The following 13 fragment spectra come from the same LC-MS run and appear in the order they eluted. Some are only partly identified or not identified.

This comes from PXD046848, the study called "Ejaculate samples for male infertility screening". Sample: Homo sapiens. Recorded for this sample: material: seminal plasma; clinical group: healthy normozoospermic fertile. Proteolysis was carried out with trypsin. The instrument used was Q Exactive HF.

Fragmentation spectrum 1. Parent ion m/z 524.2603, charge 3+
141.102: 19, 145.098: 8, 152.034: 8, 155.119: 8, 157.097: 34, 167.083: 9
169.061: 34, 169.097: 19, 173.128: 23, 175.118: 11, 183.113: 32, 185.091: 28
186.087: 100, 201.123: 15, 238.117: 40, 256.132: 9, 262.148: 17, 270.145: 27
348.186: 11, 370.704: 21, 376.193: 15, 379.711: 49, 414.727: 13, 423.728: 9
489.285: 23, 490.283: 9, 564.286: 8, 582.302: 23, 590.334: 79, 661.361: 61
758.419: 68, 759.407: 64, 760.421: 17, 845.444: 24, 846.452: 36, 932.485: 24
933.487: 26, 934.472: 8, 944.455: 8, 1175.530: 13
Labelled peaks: no ion series assigned
Assignment: unidentified
Measured neutral mass: 1569.759 Da

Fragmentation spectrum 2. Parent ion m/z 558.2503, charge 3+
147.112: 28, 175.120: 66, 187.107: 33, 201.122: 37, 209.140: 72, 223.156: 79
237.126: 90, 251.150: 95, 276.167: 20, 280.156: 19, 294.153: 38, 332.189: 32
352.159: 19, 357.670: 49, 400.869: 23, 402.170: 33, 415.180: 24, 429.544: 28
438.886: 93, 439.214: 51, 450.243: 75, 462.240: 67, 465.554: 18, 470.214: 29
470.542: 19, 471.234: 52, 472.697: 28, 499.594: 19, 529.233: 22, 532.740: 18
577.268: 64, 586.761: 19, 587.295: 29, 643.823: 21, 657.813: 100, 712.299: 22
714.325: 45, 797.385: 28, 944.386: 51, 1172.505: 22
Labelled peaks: 147.112 = y1 +K; 470.214 = y3 +YC[+57.0215]; 415.180 = y6(2+) +IMD; 944.386 = y7 +D; 472.697 = y7(2+); 201.122 = b2 +LS
Assignment: LSVAPEMDIMDYC[+57.0215]K at M+1 (prob. 45%) / anything else (prob. 55%)
Measured neutral mass: 1671.729 Da (M+1 peak)

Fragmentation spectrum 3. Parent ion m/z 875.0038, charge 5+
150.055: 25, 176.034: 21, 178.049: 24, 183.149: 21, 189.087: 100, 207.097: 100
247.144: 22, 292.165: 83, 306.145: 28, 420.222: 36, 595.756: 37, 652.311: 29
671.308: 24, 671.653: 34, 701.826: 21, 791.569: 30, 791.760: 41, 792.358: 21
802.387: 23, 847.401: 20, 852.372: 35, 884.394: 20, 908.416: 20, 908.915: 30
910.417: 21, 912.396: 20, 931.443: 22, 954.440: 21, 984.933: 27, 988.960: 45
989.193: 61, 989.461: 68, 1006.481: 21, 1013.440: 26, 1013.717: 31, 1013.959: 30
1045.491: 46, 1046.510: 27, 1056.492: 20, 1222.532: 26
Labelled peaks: 207.097 = y2 +ST; 931.443 = y8; 1045.491 = y9 +N; 292.165 = b2 +YK; 420.222 = b3 +Q; 852.372 = b7; 595.756 = b10(2+) +SHN; 652.311 = b11(2+) +I; 701.826 = b12(2+) +V; 1006.481 = b17(2+); 671.308 = b17(3+); 847.401 = b22(3+); 189.087 = y2-18
Assignment: YKQESSESHNIVITEHEVAQDDH[+15.9949]LTQQYNEDRNPIST (prob. 25%) / YKQESSESHNIVITEH[+15.9949]EVAQDDHLTQQYNEDRNPIST (prob. 10%) / anything else (prob. 65%)
Measured neutral mass: 4369.983 Da

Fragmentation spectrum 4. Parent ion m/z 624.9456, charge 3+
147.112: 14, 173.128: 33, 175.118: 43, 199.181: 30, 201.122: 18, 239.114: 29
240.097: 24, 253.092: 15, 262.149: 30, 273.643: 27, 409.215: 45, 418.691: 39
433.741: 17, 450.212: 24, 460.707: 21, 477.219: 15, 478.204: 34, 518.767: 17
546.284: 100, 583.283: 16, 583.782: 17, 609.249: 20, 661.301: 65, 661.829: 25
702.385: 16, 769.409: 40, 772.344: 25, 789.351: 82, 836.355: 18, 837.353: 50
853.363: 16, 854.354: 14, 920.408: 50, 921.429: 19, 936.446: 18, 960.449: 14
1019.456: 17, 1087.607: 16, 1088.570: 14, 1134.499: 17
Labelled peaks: no ion series assigned
Assignment: not identified
Measured neutral mass: 1871.815 Da

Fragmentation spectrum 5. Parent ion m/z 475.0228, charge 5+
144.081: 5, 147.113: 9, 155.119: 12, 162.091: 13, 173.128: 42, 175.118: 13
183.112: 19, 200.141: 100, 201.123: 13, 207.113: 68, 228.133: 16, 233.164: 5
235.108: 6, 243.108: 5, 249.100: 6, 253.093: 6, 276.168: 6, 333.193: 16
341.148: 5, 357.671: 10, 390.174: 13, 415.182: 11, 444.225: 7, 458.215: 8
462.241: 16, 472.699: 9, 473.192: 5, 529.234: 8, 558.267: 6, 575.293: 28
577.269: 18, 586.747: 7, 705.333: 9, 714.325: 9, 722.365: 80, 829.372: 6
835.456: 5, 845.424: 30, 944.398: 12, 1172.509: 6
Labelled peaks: 175.118 = y1 +R; 276.168 = y2 +T; 462.241 = y3 +W; 577.269 = y4 +D; 714.325 = y5 +H; 357.671 = y5(2+); 829.372 = y6 +D; 415.182 = y6(2+); 235.108 = b2 +SF; 207.113 = a2
Assignment: SFSIQHTYHVDINDHDWTR (prob. 90%)
Monoisotopic mass: 2370.0778 Da | Error: -0.1 ppm | Intensity explained: 24% | Measured neutral mass: 2370.078 Da

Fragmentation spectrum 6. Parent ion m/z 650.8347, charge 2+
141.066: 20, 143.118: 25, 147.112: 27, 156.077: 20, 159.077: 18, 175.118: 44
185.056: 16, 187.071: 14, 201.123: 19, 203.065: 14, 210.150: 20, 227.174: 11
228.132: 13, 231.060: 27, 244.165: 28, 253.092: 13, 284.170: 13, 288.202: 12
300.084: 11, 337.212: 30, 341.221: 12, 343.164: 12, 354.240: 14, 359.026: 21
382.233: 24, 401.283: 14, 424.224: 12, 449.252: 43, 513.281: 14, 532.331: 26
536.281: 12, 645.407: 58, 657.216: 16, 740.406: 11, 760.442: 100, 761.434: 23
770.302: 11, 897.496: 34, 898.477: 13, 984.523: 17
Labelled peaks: 147.112 = y1 +K; 284.170 = y2 +H; 513.281 = y5 +ASA; 740.406 = y7 +NL; 228.132 = b2 +IN; 343.164 = b3 +D; 424.224 = y4-18
Assignment: INDAFNLASAHK (prob. 80%) / anything else (prob. 20%)
Measured neutral mass: 1299.655 Da

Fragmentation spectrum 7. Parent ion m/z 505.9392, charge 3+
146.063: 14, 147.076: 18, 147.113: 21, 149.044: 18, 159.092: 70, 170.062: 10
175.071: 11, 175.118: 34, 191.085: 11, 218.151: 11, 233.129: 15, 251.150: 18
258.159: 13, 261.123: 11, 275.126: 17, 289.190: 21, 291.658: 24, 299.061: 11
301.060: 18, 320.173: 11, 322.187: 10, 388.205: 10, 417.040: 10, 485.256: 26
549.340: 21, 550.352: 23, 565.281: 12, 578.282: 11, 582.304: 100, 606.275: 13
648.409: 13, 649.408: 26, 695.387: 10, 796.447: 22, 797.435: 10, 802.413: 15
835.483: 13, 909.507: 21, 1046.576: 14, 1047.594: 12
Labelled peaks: 147.113 = y1 +K; 802.413 = y6; 320.173 = b5-17(2+); 695.387 = b6-18; 159.092 = Imm-W
Assignment: WLIKDGHWFANK at M+1 (prob. 30%) / anything else (prob. 70%)
Measured neutral mass: 1514.796 Da (M+1 peak)

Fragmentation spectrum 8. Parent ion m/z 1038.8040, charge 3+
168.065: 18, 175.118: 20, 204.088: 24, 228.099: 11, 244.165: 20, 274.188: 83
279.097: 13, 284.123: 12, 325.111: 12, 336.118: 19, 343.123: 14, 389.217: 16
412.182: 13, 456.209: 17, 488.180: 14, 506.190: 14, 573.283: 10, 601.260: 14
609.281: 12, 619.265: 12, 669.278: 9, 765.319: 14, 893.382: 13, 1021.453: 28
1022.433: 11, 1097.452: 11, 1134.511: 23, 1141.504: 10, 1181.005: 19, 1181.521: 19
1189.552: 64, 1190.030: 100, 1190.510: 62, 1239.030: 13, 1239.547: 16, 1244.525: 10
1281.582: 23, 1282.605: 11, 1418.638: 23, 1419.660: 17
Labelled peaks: 175.118 = y1 +R; 274.188 = y2 +V; 389.217 = y3 +D; 765.319 = y6 +C[+57.0215]TD; 893.382 = y7 +Q; 1021.453 = y8 +Q; 1134.511 = y9 +I; 1281.582 = y10 +F; 1418.638 = y11 +H; 1141.504 = y19(2+); 1190.030 = y20(2+) +P; 1239.547 = y21(2+) +V; 279.097 = b2 +YD; 336.118 = b3 +G; 1181.005 = y20-18(2+); 1181.521 = y20-17(2+); 506.190 = b5-18; 619.265 = b6-18; 284.123 = int. PGE
Assignment: YDGSTIVPGEQ[+0.9840]GAEYQHFIQQC[+57.0215]TDDVR (prob. 50%) / YDGSTIVPGEQGAEYQ[+0.9840]HFIQQC[+57.0215]TDDVR (prob. 40%)
Measured neutral mass: 3113.390 Da

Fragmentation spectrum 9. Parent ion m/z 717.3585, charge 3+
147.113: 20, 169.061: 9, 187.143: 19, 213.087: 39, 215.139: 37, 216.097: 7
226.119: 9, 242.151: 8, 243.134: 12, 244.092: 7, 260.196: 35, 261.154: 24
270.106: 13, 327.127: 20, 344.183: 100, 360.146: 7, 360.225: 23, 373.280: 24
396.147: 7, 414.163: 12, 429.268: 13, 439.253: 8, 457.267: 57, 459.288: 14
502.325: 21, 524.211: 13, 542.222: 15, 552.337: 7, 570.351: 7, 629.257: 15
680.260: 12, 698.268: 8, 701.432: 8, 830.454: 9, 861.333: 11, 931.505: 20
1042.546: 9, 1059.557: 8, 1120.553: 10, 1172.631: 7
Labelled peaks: 147.113 = y1 +K; 261.154 = y2 +N; 360.225 = y3 +V; 459.288 = y4 +V; 701.432 = y6 +EL; 830.454 = y7 +E; 931.505 = y8 +T; 1059.557 = y9 +Q; 1172.631 = y10 +L; 213.087 = b2 +TQ[-17.0265]; 270.106 = b3 +G; 327.127 = b4 +G; 414.163 = b5 +S; 542.222 = b6 +Q; 629.257 = b7 +S; 1042.546 = y9-17; 396.147 = b5-18; 524.211 = b6-18; 698.268 = b8-18; 861.333 = b9-18; 169.061 = int. Q[-17.0265]G; 215.139 = int. EL-28; 216.097 = int. SQ; 243.134 = int. EL
Assignment: TQ[-17.0265]GGSQSSYVLQTEELVVNK (prob. 75%) / anything else (prob. 25%)
Measured neutral mass: 2149.054 Da

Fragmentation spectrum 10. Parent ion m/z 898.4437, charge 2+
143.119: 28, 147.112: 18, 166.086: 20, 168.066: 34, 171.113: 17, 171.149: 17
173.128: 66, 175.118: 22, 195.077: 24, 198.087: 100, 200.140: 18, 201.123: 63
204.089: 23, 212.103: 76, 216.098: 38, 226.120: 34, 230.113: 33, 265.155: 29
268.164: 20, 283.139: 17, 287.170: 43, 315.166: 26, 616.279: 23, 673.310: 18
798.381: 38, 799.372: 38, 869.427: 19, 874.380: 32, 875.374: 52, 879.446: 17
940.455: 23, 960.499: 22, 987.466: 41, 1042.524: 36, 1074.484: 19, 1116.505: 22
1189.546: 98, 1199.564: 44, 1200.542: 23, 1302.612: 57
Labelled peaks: 166.086 = y1 +F; 265.155 = y2 +V; 216.098 = b3 +GSA; 315.166 = b4 +V; 874.380 = b8; 987.466 = b9 +L; 1189.546 = b11 +SD; 1302.612 = b12 +I; 1042.524 = y9-17; 198.087 = b3-18; 287.170 = a4
Assignment: GSAVC[+57.0215]VYHLSDIQTVF (prob. 99%)
Monoisotopic mass: 1794.8611 Da | Error: +6.6 ppm | Intensity explained: 38% | Measured neutral mass: 1794.873 Da

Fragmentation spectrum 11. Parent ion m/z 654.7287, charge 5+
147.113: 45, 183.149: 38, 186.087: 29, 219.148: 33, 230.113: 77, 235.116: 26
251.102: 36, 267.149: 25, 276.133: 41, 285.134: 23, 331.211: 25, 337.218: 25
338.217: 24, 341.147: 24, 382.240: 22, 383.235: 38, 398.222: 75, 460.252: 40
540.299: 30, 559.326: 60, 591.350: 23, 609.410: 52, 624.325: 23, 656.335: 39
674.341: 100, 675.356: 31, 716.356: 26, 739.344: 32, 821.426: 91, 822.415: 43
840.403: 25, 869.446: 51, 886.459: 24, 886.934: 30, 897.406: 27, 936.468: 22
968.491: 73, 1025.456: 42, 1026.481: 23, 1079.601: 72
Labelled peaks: 147.113 = y1 +K; 591.350 = y5; 869.446 = y7 +YD; 1079.601 = y9 +PL; 540.299 = y9(2+); 886.459 = y15(2+); 398.222 = b3 +LFH; 624.325 = b5 +PE; 739.344 = b6 +D; 840.403 = b7 +T; 897.406 = b8 +G; 1025.456 = b9 +Q
Assignment: LFHPEDTGQVFQVSHSFPHPLYDMSLLK (prob. 90%)
Monoisotopic mass: 3268.6016 Da | Error: +1.7 ppm | Intensity explained: 30% | Measured neutral mass: 3268.607 Da

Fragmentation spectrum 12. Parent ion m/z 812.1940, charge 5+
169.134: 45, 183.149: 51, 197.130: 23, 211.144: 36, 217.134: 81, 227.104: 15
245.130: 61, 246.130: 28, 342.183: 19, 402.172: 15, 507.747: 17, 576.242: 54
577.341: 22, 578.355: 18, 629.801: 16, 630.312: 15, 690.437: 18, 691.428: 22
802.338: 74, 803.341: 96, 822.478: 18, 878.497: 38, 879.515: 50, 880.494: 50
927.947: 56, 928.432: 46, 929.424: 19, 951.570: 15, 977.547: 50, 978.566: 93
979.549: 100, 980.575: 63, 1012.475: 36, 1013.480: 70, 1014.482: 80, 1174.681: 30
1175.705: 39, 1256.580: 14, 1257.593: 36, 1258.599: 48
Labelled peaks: 927.947 = y15(2+)
Assignment: SAHDTTVSGLQM[+15.9949]ALDVYNGLLPPYASC[+57.0215]HLTELYFEK (prob. 30%) / anything else (prob. 70%)
Measured neutral mass: 4055.934 Da

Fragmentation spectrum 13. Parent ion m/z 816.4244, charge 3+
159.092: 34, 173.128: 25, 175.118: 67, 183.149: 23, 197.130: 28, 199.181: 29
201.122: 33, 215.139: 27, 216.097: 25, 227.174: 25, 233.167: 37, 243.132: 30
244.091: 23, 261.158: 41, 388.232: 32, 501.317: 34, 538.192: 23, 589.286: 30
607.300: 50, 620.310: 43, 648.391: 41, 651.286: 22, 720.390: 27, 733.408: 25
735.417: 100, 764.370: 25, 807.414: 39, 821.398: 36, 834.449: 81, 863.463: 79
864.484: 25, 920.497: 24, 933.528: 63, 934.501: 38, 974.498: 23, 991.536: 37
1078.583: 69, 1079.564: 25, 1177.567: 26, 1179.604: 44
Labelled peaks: 607.300 = y7; 720.390 = y8 +L; 807.414 = y9 +S; 920.497 = y10 +L; 261.158 = b2 +IF; 159.092 = y3-18(2+); 589.286 = y7-18; 233.167 = a2
Assignment: IFFSPVSISMSLAM[+15.9949]LSLGAGSSTK (prob. 50%) / IFFSPVSISM[+15.9949]SLAMLSLGAGSSTK (prob. 10%) / anything else (prob. 40%)
Measured neutral mass: 2446.251 Da